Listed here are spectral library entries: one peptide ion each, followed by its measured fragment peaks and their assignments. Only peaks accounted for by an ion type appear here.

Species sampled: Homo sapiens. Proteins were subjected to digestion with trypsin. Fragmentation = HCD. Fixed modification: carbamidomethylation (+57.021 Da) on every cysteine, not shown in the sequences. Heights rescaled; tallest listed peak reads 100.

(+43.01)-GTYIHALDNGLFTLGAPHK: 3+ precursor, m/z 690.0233
110.07	5	immonium H
120.08	100	immonium F
136.08	16	immonium Y
147.11	5	y1
185.13	3	int AL
187.14	5	int TL-CO
202.08	5	b2
215.14	10	int TL
221.13	6	int FT-CO
231.11	4	int FT-H2O
235.12	11	int PH
249.12	14	int FT
284.17	4	y2
362.21	11	y7++
363.18	4	int GAPH
365.14	14	b3
381.22	30	y3
435.75	13	y8++
452.26	11	y4
509.28	53	y5
534.25	5	b10-H2O++
543.25	24	b10++
615.29	6	b5
622.37	36	y6
684.35	4	precursor-NH3+++
686.32	5	b6
723.42	55	y7
795.92	4	y15++
796.42	5	y15++ M+1
799.41	11	b7
870.48	61	y8
914.44	6	b8
1085.50	66	b10
1198.59	31	b11
Chance of being right: 0.99

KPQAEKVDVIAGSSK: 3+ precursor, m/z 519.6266
101.07	8	immonium Q
101.11	5	a1
102.06	7	immonium E
129.10	100	y1-H2O
130.09	14	y1-NH3
147.11	17	y1
187.11	8	int VD-CO
215.10	6	int VD
216.13	5	y2-H2O
226.12	13	int PQ
226.15	10	b2
234.14	10	y2
240.13	10	int EK-H2O
258.14	8	int EK
297.16	4	int PQA
321.18	5	y3
378.20	15	y4
382.23	6	b7-H2O++
382.72	5	b7-NH3++
426.20	5	int PQAE
448.75	14	b8++
449.24	38	y5
476.92	5	y14+++
498.28	7	b9++
513.62	4	precursor-H2O+++
513.95	12	precursor-NH3+++
554.29	11	b5
562.32	22	y6
653.36	4	b13-H2O++
657.85	4	y13-NH3++
661.39	14	y7
666.36	6	y13++
682.40	9	b6
714.88	27	y14++
758.40	6	y8-H2O
776.42	23	y8
875.48	6	y9
Chance of being right: 0.99

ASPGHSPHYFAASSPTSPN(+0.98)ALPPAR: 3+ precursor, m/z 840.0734
110.07	18	immonium H
136.08	17	immonium Y
175.12	22	y1
185.09	13	int SP
199.11	11	int PT
284.12	13	int PN(+0.98)A
343.21	11	y3
386.18	15	b8++
418.73	15	y8++
423.23	21	y4-NH3
440.26	100	y4
450.21	10	b5
458.70	18	b9-H2O++
467.71	18	b9++
537.24	13	b6
541.24	33	b10++
553.34	12	y5
567.76	25	b11-H2O++
576.76	30	b11++
603.28	15	b12-H2O++
624.38	73	y6
739.41	28	y7
836.46	97	y8
923.49	34	y9
934.40	13	b9
974.43	25	b20-H2O++
Chance of being right: 0.99

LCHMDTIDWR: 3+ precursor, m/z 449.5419
104.05	4	immonium M
110.07	19	immonium H
158.09	3	y1-NH3
159.09	6	immonium W
175.12	13	y1
269.11	3	int HM
274.12	2	b2
298.10	13	int CH
329.13	5	b5++
344.17	8	y2-NH3
361.20	100	y2
384.14	4	int HMD
411.18	8	b3
429.14	4	int CHM
476.23	22	y3
544.17	7	int CHMD
589.32	3	y4
657.25	6	b5
690.36	4	y5
740.29	6	b6-H2O
758.30	6	b6
805.39	3	y6
936.43	4	y7
Chance of being right: 0.99

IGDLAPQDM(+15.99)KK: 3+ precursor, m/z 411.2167
129.10	33	y1-H2O
130.09	11	y1-NH3
141.10	6	int AP-CO
143.12	14	a2
147.11	15	y1
157.13	8	int LA-CO
169.10	4	int AP
171.11	7	b2
173.06	7	int GD
185.13	7	int LA
201.12	28	int DL-CO
226.12	12	int PQ
229.12	17	int DL
258.14	13	a3
268.13	4	b3-H2O
275.21	4	y2
276.14	5	int M(+15.99)K
286.14	87	b3
341.15	15	int PQD
349.69	13	y6-CH4SO++
357.18	11	int GDLA
358.25	6	y3-CH4SO
372.69	8	y6-H2O++
381.69	61	y6++
417.21	13	y7++
422.24	11	y3
473.27	9	y4-CH4SO
488.18	6	int PQDM(+15.99)
537.27	19	y4
601.33	8	y5-CH4SO
616.28	14	int PQDM(+15.99)K
647.32	3	y5-H2O
648.30	11	y5-NH3
665.33	16	y5
698.38	78	y6-CH4SO
744.37	4	y6-H2O
762.38	100	y6
769.42	17	y7-CH4SO
833.42	22	y7
Chance of being right: 0.99